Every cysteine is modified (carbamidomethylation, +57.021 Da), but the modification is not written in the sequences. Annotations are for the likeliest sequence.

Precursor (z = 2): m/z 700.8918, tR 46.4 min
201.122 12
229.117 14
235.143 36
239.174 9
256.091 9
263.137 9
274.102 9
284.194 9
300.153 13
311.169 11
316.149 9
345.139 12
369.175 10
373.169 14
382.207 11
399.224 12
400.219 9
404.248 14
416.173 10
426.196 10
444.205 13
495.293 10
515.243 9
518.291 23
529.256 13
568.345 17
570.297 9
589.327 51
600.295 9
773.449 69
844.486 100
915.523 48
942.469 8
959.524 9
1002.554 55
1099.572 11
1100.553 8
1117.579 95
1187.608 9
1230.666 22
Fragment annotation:
201.122	internal SL
229.117	internal ID
256.091	internal DSA-H2O
274.102	internal DSA
284.194	b3+
300.153	internal AID
316.149	internal IDS
345.139	internal DSAA
399.224	b4+
404.248	y4+
518.291	y5+
589.327	y6+
773.449	y8+
844.486	y9+
915.523	y10+
1002.554	y11+
1099.572	y12-H2O+
1100.553	y12-NH3+
1117.579	y12+
1230.666	y13+
Top candidate: VAIDSAAALANGSLK
Confidence: very high
Chemical formula: C60H105N17O21
Precursor error: +1.4 ppm
Bonds covered: 9 of 14
Source protein: enoyl-CoA hydratase (PTTT1_LOCUS37933, A0A8J9SSE8)
Protein positions: 164-178
Organism: Phaeodactylum tricornutum
Stretches of unproven order: V1-A2, A8-L9, G12-K15

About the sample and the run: organism=Phaeodactylum tricornutum. Sample details: material: cells. Proteins were digested with trypsin. Data were collected on Q Exactive Plus.